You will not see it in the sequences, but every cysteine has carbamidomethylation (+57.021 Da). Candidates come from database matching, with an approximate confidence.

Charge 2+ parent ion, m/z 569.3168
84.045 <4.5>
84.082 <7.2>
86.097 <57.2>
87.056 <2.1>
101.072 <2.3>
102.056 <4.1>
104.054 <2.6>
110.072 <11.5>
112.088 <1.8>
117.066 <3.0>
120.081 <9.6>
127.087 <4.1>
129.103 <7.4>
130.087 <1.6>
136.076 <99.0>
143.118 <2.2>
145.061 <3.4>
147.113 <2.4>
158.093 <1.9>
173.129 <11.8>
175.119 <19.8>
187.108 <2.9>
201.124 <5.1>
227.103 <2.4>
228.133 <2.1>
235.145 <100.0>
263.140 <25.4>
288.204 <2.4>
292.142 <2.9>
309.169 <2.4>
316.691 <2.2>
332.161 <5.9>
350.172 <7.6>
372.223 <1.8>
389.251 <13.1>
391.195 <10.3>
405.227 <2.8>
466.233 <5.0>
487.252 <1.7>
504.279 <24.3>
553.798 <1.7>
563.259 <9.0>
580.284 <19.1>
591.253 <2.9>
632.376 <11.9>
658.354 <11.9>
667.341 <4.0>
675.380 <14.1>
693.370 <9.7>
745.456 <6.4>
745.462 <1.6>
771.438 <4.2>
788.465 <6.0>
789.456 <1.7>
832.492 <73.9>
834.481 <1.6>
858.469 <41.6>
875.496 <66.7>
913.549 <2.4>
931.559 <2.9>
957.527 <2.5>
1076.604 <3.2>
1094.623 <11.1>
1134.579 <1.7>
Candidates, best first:
1) YVSLK(carb)DTIR, probability 90%
Modifications: carbamylation on K5; Monoisotopic mass: 1136.6190 Da; Mass error: +0.1 ppm; Intensity explained: 67%; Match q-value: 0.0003; Protein's organism: Enterobacter cloacae; Observed mass: 1136.619 Da
Ions assigned: 86.097 = immonium L/I; 112.088 = immonium R-NH3; 136.076 = immonium Y; 158.093 = y1-NH3; 173.129 = SL-CO internal; 175.119 = y1; 187.108 = VS internal; 201.124 = SL internal; 235.145 = a2; 263.140 = b2; 288.204 = y2; 309.169 = b5-NH3^2; 332.161 = b3-H2O; 350.172 = b3; 372.223 = y3-NH3; 389.251 = y3; 487.252 = y4-NH3; 504.279 = y4; 658.354 = y5-NH3; 675.380 = y5; 771.438 = y6-NH3; 788.465 = y6; 858.469 = y7-NH3; 875.496 = y7

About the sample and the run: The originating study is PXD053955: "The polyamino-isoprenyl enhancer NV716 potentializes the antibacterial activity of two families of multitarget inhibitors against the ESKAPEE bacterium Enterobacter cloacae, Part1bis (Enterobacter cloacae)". The sample was taken from Enterobacter cloacae. The sample: strain: ATCC 23355; material: cell lysate; extract: streptavidin enrichment of click-labelled proteins. Proteins were cut into peptides with trypsin. Instrument = Q Exactive Plus. These are deconvoluted peaks, so an ion of higher charge, the precursor included, can appear at its 1+ m/z.